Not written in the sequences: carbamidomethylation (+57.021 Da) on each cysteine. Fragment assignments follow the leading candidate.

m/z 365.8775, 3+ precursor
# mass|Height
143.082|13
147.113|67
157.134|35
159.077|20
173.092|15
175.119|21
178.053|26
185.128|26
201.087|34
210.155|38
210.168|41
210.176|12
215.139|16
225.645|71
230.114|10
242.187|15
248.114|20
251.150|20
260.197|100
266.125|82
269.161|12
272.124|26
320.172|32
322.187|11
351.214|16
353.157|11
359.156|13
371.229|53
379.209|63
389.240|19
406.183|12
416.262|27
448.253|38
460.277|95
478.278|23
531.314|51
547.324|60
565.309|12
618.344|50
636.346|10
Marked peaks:
internal AA	143.082
y(1)	147.113
internal SA	159.077
internal AE-CO	173.092
internal AE	201.087
internal SAA	230.114
y(2)-H2O	242.187
b(3)-H2O	248.114
internal HL	251.150
y(2)	260.197
b(3)	266.125
internal AAE	272.124
internal AHL	322.187
a(4)	351.214
internal SAAE	359.156
y(3)-H2O	371.229
b(4)	379.209
y(3)	389.240
y(4)	460.277
b(5)	478.278
y(5)	531.314
b(6)	565.309
y(6)	618.344
b(7)	636.346
Candidate sequences:
- GAHLVSAAELK 99%
Modified residues: none
Monoisotopic mass: 1094.6084 Da
Precursor error: +2.1 ppm
Intensity explained: 64%
Bonds covered: 8 of 10
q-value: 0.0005
Protein match: Sushi domain containing 5 (Susd5, G3UW60)

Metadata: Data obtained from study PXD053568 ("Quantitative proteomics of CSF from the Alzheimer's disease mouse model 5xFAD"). Source species: Mus musculus. Conditions of this sample: material: cerebrospinal fluid. For digestion, trypsin was used. Instrument = Q Exactive HF; fragmentation = HCD.